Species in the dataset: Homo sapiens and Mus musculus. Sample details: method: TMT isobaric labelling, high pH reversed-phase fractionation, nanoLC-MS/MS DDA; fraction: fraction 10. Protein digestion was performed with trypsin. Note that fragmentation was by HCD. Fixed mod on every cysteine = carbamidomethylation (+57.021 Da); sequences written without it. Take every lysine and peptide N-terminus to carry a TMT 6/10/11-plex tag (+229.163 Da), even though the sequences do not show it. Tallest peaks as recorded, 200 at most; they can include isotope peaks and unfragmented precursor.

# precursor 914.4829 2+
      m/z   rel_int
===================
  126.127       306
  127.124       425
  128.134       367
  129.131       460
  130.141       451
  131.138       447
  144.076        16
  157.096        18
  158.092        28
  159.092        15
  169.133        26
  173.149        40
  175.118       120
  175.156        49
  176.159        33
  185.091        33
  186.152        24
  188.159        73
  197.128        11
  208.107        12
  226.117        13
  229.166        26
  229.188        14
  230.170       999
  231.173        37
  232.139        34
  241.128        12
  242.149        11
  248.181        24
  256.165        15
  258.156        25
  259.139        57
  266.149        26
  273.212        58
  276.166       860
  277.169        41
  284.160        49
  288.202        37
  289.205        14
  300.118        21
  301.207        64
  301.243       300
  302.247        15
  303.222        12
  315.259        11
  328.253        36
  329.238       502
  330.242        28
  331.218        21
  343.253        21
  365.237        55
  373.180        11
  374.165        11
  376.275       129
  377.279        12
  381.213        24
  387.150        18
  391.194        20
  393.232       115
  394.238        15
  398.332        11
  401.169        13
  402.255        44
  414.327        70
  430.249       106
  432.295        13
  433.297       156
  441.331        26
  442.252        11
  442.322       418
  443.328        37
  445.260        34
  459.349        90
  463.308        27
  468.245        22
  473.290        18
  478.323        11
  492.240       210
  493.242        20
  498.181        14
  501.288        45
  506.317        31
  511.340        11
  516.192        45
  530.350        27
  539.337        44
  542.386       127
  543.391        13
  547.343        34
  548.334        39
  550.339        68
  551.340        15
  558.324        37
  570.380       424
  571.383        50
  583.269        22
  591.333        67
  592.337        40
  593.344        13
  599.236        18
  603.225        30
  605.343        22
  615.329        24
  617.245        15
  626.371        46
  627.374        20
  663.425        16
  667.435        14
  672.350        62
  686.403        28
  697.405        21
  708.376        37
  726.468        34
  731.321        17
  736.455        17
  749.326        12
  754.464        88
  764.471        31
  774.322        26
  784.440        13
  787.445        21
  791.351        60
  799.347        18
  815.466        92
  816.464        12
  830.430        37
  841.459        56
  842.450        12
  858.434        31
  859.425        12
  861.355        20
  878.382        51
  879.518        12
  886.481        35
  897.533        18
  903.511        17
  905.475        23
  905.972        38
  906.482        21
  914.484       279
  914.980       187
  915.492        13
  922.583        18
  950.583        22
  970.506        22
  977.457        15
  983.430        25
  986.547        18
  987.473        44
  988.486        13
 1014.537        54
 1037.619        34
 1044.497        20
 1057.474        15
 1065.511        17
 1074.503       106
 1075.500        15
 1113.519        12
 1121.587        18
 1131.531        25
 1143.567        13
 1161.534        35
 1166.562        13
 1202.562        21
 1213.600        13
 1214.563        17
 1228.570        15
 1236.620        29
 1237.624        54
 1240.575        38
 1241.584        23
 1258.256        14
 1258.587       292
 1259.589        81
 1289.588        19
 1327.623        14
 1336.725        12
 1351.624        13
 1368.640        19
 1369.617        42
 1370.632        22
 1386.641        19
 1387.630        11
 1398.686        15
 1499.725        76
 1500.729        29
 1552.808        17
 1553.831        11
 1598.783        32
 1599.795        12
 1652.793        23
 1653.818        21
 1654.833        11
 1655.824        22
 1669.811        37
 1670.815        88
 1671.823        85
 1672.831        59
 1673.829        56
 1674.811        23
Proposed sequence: VLQPSPVSPSDTDTR - secure, 99%
PTMs: only the fixed ones; Monoisotopic mass: 1826.9577 Da; Precursor error: -3.5 ppm; Matched intensity: 70%; Bond coverage: 12 of 14; Taxon: Mus musculus; Neutral mass: 1826.951 Da
Marked peaks:
175.118: y1
276.166: y2
391.194: y3
492.240: y4
791.351: y7
878.382: y8
977.457: y9
1074.503: y10
1161.534: y11
1258.587: y12
1386.641: y13
1499.725: y14
329.238: b1
442.322: b2
570.380: b3
667.435: b4
754.464: b5
950.583: b7
1037.619: b8
1336.725: b11
1552.808: b13
158.092: y1-NH3
258.156: y2-H2O
259.139: y2-NH3
373.180: y3-H2O
374.165: y3-NH3
774.322: y7-NH3
861.355: y8-NH3
1057.474: y10-NH3
1240.575: y12-H2O
1368.640: y13-H2O
1369.617: y13-NH3
736.455: b5-H2O
301.243: a1
414.327: a2
542.386: a3
726.468: a5
905.475: p-H2O^2
905.972: p-NH3^2
914.484: p^2
157.096: internal PS-CO
169.133: internal PV-CO
185.091: internal PS
197.128: internal PV
226.117: internal QP
242.149: internal LQ
266.149: internal SPV-H2O
284.160: internal SPV
300.118: internal PSD
381.213: internal PSPV
387.150: internal SPSD
401.169: internal PSDT
468.245: internal PSPVS
516.192: internal PSDTD
583.269: internal PVSPSD
230.170: intact tag
126.127: reporter
127.124: reporter
128.134: reporter
129.131: reporter
130.141: reporter
131.138: reporter
231.173: intact tag iso1
277.169: y2 iso1
302.247: a1 iso1
330.242: b1 iso1
443.328: b2 iso1
493.242: y4 iso1
543.391: a3 iso1
571.383: b3 iso1
914.980: p^2 iso1
1075.500: y10 iso1
1241.584: y12-H2O iso1
1259.589: y12 iso1
1370.632: y13-NH3 iso1
1500.729: y14 iso1